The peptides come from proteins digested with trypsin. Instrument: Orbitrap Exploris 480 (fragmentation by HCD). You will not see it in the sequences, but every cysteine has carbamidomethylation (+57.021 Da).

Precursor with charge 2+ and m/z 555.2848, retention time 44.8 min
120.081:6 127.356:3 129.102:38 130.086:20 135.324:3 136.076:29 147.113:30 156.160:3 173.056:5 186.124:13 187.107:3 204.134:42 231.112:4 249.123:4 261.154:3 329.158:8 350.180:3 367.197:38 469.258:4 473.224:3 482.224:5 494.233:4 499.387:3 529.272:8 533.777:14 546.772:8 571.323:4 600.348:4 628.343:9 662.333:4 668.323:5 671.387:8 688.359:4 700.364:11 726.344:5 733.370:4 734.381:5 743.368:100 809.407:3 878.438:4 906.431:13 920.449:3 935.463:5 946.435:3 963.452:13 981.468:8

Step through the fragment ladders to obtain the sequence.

Precursor neutral mass is 1108.555 Da (m/z 555.2848, charge state 2+).

y ladder, read from the C-terminal end, beginning with water plus a proton (19.018):
y1 147.113: +128.095 = K
y2 204.134: +57.021 = G
y3 367.197: +163.063 = Y
y4 482.224: +115.027 = D
y? 668.323: +186.099 = a gap that may be W, or S + V (this step gives no order)
Step from the final y ion to the whole peptide (MH+): 441.24 = a stretch of undetermined residues

Beginning at a proton (1.007), read the b ions from the N-terminus:
b? 173.056: +172.049 = a gap that may be D + G (this step gives no order)
b? 329.158: +156.102 = R
b? 529.272: +200.114 = a gap that may be L/I + S, or T + V (this step gives no order)
b? 628.343: +99.071 = V
b? 743.368: +115.025 = D
b? 906.431: +163.063 = Y
b? 963.452: +57.021 = G
From the last b ion to the whole peptide (MH+, less water): 128.10 = K

Joining the ladders at b 329.158 and y 668.323: 113.09 = L/I
Joining the ladders at b 529.272 and y 668.323: 87.03 = S

These steps get as far as [gap 172.049]RLSVDYGK, leaving the gaps open. L stands for leucine or isoleucine, which have the same mass.

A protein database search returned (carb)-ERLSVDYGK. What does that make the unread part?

172.049: (carb)-E, 172.048 by calculation
Calculated mass 1108.551 Da; observed 1108.555 Da.

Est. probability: 85%
Peak annotations: 147.113: y1 +K | 204.134: y2 +G | 367.197: y3 +Y | 482.224: y4 +D | 668.323: y6 +SV | 469.258: y8²⁺ +RL | 173.056: b1 +(carb)-E | 329.158: b2 +R | 529.272: b4 +LS | 628.343: b5 +V | 743.368: b6 +D | 906.431: b7 +Y | 963.452: b8 +G | 129.102: y1-H2O | 130.086: y1-NH3 | 186.124: y2-H2O | 187.107: y2-NH3 | 726.344: b6-NH3 | 473.224: b8-H2O²⁺ | 600.348: a5 | 878.438: a7 | 935.463: a8 | 546.772: precursor-NH3²⁺ | 136.076: Imm-Y